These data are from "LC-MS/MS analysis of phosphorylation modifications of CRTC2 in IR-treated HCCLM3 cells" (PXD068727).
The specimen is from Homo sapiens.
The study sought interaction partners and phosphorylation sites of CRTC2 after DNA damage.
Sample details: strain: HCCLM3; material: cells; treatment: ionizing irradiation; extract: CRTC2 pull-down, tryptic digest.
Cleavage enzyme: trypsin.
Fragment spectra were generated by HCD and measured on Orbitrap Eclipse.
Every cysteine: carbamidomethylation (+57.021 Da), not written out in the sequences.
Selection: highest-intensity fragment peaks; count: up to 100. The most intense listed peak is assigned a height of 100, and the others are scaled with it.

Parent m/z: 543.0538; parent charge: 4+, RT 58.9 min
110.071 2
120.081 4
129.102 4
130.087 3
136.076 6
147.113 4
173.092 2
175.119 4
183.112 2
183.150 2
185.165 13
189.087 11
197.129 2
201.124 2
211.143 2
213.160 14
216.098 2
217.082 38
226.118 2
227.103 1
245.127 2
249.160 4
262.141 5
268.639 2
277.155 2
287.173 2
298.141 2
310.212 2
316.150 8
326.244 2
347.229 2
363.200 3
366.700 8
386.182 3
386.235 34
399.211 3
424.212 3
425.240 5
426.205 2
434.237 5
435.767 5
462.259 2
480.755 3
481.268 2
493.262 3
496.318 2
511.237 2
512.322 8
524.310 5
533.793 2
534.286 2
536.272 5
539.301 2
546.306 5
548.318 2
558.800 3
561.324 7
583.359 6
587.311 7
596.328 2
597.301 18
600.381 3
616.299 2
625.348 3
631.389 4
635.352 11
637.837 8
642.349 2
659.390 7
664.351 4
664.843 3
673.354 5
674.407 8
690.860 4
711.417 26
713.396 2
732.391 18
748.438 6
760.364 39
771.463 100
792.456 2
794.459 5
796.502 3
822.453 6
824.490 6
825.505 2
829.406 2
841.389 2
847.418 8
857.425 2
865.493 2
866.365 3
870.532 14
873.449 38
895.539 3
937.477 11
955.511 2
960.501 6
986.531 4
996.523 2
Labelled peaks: 175.119 -> y1; 399.211 -> y3; 536.272 -> y4; 268.639 -> y4²⁺; 732.391 -> y6; 366.700 -> y6²⁺; 847.418 -> y7; 424.212 -> y7²⁺; 960.501 -> y8; 480.755 -> y8²⁺; 558.800 -> y10²⁺; 587.311 -> y11²⁺; 637.837 -> y12²⁺; 673.354 -> y13²⁺; 512.322 -> b4; 583.359 -> b5; 711.417 -> b6; 895.539 -> b8; 829.406 -> y7-H2O; 664.351 -> y13-H2O²⁺; 664.843 -> y13-NH3²⁺; 216.098 -> TGG internal; 425.240 -> VIDP internal; 110.071 -> H immonium
Peptide call: RLLEAQIATGGVIDPVHSHR
ID confidence: 99%
Could also be: none close
Calculated mass: 2168.1814 Da
Cleavages seen: 13 of 19
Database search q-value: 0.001
Observed mass: 2168.186 Da
Stretches of unproven order: R1-E4, G11-V12, P15-V16, S18-H19